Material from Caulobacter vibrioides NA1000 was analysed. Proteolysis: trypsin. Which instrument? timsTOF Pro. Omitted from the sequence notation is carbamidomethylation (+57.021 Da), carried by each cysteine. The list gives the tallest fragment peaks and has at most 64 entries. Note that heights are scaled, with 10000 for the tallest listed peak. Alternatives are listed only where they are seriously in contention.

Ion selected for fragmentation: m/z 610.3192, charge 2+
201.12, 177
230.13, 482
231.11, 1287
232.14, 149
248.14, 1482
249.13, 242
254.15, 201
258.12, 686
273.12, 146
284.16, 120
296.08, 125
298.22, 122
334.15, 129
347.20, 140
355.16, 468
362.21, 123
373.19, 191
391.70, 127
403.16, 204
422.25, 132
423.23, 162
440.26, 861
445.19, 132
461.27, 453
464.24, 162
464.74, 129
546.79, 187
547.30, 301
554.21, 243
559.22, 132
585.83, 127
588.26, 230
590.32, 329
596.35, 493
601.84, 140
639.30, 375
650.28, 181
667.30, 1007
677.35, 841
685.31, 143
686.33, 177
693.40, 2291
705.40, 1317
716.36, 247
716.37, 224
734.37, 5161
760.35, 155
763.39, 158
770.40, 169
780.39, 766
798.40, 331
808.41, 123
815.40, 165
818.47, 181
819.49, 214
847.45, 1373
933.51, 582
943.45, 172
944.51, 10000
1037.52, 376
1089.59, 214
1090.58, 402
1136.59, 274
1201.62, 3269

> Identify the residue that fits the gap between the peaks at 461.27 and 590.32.
They sit 129.05 apart, and that matches glutamate (E) (residue mass 129.04).

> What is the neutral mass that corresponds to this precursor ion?
1218.624 Da, calculated as (m/z − 1.00728) × 2.

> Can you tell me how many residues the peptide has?
Its length is 11 residues.

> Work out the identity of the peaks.
461.27 (y4), 590.32 (y5 +E), 677.35 (y6 +S), 734.37 (y7 +G), 847.45 (y8 +I), 944.51 (y9 +P), 373.19 (b3 +QFP), 716.36 (y7-H2O), 258.12 (b2-H2O), 248.14 (a2)

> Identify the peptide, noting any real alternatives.
1. QFPIGSESNLK - 99%

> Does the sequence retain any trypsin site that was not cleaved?
Count: 0.

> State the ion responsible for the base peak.
m/z 944.51 corresponds to y9, i.e. the last 9 residues (PIGSESNLK), charge 1+.